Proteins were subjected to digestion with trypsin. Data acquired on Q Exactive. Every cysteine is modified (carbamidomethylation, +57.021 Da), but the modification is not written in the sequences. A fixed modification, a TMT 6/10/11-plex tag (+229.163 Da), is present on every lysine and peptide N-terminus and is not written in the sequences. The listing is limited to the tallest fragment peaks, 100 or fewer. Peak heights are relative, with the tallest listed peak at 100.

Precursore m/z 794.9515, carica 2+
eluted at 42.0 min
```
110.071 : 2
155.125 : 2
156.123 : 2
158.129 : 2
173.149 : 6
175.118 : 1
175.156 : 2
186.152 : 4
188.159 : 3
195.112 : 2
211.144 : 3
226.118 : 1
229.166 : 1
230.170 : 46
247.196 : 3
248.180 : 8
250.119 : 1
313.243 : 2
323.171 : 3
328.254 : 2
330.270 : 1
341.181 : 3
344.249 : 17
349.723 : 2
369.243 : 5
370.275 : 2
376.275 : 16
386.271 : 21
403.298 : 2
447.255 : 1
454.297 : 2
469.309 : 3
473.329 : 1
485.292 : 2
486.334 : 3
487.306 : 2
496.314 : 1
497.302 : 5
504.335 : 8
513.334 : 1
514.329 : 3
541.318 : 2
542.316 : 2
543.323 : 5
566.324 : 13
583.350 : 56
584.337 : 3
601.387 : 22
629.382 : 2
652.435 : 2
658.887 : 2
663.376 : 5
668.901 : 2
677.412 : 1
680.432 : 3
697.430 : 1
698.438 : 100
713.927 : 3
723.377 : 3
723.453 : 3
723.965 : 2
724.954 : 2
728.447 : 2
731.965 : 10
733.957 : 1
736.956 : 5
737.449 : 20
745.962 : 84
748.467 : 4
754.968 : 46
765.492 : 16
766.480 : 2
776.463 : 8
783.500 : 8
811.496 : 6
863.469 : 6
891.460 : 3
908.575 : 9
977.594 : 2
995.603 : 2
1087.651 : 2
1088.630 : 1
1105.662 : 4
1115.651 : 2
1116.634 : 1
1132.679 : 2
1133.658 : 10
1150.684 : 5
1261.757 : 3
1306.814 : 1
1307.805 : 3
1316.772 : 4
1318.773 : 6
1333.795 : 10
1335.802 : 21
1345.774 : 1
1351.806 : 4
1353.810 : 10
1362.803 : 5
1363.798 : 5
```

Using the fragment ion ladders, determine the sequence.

Charge 2+ and m/z 794.9515 put the neutral mass of the precursor at 1587.888 Da.

y ions in order from the C-terminus, measured from water plus a proton (19.018):
y1 376.275: +357.257 = K(+229.16)
y2 504.335: +128.060 = Q
y3 601.387: +97.052 = P
y4 698.438: +97.051 = P
y6 908.575: +210.137 = a gap that fits L/I + P (order open)
End of the y ladder to MH+: 680.32 = an unread stretch

Take a proton (1.007) as the start and read the b series from the N-terminus:
b1 386.271: +385.264 = R with the terminal +229.16
b2 514.329: +128.058 = Q
b 891.460: +377.131 = an unread stretch

Given the precursor mass, the b ion at 514.329 and the y ion at 908.575 break bonds that are 167.00 apart: S(+79.97)

Reading, N- to C-terminus: RQS[Phospho][210.137]PPQK (unresolved stretches are given as masses).

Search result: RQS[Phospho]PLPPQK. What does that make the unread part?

The gap of 210.137 is PL, calculated 210.137.
Calculated mass 1587.890 Da; observed 1587.888 Da.

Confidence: firm, 99%
Ions assigned: 195.112 int. PP | 211.144 int. PL | 226.118 int. PQ | 230.170 cleaved tag | 323.171 int. PPQ | 349.723 y4++ | 376.275 y1 | 386.271 b1 | 486.334 a2 | 487.306 y2-NH3 | 496.314 b2-H2O | 497.302 b2-NH3 | 504.335 y2 | 514.329 b2 | 583.350 b3-H3PO4 | 601.387 y3 | 680.432 y4-H2O | 698.438 y4 | 745.962 parent-H3PO4++ | 863.469 a5 | 891.460 b5 | 908.575 y6 | 977.594 y7-H3PO4 | 1105.662 y8-H3PO4 | 1115.651 b8-H3PO4